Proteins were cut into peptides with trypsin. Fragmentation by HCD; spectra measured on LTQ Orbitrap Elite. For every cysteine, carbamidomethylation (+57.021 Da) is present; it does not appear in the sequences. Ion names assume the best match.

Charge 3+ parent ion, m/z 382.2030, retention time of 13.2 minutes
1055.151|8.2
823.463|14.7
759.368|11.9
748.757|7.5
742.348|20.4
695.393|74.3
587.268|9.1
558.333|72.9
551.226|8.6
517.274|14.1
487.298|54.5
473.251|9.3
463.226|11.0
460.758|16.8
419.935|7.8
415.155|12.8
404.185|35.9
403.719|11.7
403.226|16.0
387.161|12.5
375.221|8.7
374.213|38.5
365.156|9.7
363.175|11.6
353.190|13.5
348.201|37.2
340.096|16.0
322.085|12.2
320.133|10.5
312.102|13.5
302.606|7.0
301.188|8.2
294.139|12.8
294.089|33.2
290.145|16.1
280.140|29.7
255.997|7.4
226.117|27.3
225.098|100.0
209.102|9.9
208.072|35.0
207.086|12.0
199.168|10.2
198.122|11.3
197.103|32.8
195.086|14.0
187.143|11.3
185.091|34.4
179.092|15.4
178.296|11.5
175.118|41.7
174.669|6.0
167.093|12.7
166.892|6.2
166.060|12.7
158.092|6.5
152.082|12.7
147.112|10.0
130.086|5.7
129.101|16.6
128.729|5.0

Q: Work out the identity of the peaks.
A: y1 175.118, y3 374.213, y4 487.298, y5 558.333, y6 695.393, y6++ 348.201, y8++ 460.758, y9+++ 353.190, b2 225.098, b5 587.268, b5++ 294.139, y1-NH3 158.092, y7-NH3++ 403.719, b2-H2O 207.086, a2 197.103, PQ-CO internal 198.122, HA internal 209.102, PQ internal 226.117, HPQ internal 363.175

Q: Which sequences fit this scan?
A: SHPQHALAQR
Match probability: 0.99
Other candidates: none in contention